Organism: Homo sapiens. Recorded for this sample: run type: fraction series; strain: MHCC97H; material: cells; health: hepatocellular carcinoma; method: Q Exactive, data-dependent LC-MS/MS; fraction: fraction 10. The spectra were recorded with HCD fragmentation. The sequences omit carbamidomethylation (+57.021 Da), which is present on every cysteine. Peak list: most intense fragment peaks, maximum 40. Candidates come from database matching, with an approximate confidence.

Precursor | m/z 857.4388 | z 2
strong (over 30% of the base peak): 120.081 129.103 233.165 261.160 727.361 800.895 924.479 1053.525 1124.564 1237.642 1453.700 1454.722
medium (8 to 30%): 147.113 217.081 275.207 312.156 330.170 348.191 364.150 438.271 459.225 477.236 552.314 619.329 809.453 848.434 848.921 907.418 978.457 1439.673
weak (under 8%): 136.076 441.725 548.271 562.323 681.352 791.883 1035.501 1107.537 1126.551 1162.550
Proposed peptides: {"LFSELAEDKENYKK": 0.99}
Modifications: none; Calculated mass: 1712.8621 Da; Precursor error: +0.5 ppm; Explained intensity: 88%; From protein: Heat shock protein HSP 90-beta (HSP90AB1, P08238); Species: Homo sapiens; Precursor neutral mass: 1712.863 Da
Annotated peaks: 120.081 = imm F | 129.103 = y1-H2O | 136.076 = imm Y | 147.113 = y1 | 217.081 = int(SE) | 233.165 = a2 | 261.160 = b2 | 275.207 = y2 | 348.191 = b3 | 364.150 = int(FSE) | 438.271 = y3 | 459.225 = b4-H2O | 477.236 = b4 | 552.314 = y4 | 619.329 = y10++ | 681.352 = y5 | 727.361 = y12++ | 791.883 = y13-H2O++ | 800.895 = y13++ | 809.453 = y6 | 848.434 = p-H2O++ | 848.921 = p-NH3++ | 924.479 = y7 | 1035.501 = y8-H2O | 1053.525 = y8 | 1107.537 = y9-NH3 | 1124.564 = y9 | 1162.550 = b10 | 1237.642 = y10 | 1439.673 = b12 | 1453.700 = y12